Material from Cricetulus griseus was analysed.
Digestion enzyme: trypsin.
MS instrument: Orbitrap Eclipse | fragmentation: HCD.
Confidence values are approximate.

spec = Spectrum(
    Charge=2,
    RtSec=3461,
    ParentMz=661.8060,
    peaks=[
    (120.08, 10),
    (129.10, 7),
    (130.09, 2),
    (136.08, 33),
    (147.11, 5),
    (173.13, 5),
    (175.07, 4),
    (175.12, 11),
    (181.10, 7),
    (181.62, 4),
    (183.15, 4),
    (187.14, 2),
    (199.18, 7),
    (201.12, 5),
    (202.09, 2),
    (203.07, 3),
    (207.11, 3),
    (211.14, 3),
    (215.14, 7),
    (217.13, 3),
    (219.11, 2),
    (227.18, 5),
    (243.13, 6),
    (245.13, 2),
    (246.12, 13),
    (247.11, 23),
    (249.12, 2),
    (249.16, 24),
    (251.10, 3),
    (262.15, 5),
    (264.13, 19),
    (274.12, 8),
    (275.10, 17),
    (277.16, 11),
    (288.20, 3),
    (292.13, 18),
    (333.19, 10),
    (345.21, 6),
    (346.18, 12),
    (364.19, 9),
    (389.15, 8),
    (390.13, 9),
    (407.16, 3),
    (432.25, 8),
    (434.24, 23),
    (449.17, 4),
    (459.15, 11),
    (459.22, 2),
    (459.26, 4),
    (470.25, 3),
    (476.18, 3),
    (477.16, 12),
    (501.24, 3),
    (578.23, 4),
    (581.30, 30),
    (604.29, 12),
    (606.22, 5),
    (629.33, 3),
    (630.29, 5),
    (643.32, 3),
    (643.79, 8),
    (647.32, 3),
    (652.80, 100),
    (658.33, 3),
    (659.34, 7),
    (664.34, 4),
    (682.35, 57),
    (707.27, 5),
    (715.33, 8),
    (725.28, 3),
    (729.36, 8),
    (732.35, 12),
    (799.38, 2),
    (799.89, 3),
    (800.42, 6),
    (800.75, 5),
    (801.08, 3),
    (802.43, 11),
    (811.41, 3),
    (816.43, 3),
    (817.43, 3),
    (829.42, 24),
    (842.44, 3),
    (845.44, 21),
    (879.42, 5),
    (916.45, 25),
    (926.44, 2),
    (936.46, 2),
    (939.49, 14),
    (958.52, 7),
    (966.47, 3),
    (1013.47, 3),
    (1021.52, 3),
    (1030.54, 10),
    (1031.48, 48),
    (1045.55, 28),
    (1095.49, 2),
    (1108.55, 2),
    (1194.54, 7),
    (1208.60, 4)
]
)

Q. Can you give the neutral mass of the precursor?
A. 1321.597 Da. Working: subtract the proton mass 1.00728 from the m/z, then multiply by 2.

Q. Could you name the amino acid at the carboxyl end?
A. R, that is, arginine.

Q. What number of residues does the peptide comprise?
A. Peptide length = 11 residues.

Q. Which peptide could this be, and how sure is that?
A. {"QYDSFTFTASR": "secure"}

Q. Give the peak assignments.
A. y(1) = 175.12, y(2) = 262.15, y(3) = 333.19, y(4) = 434.24, y(5) = 581.30, y(6) = 682.35, y(7) = 829.42, y(8) = 916.45, y(9) = 1031.48, y(10) = 1194.54, b(2) = 292.13, b(3) = 407.16, y(2)-17 = 245.13, y(6)-18 = 664.34, y(7)-18 = 811.41, y(9)-18 = 1013.47, b(2)-18 = 274.12, b(2)-17 = 275.10, b(3)-18 = 389.15, b(3)-17 = 390.13, b(4)-18 = 476.18, b(4)-17 = 477.16, b(6)-17 = 725.28, a(2) = 264.13, parent-18^2 = 652.80, int(DS-28) = 175.07, int(DS) = 203.07, int(FT) = 249.12, immonium F = 120.08, immonium Y = 136.08
Likely interfering peptide: LEAYHTQTTPLVEYYR/3 at m/z 662.00, with b(2) = 243.13, y(3) = 501.24, y(4) = 630.29, y(5) = 729.36, y(6) = 842.44, y(7) = 939.49